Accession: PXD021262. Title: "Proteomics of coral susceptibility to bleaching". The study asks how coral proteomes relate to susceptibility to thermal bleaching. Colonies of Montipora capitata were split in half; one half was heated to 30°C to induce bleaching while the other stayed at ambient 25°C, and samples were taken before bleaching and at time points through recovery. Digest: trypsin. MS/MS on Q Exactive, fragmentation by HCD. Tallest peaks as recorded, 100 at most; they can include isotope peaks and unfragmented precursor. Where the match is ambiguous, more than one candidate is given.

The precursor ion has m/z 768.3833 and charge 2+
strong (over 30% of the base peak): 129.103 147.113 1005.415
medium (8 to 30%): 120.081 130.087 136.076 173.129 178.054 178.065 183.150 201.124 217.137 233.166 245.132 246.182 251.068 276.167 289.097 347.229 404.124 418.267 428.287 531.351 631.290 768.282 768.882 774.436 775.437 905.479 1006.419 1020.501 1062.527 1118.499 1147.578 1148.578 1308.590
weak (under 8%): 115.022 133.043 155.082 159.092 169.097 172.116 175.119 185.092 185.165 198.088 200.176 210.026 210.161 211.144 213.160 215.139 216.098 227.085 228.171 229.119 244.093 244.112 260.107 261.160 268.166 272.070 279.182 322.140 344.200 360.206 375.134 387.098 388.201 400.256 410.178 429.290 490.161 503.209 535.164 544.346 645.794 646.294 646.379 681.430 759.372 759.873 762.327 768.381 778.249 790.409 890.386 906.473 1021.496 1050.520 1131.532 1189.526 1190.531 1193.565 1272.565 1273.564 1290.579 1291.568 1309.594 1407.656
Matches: no peptide assigned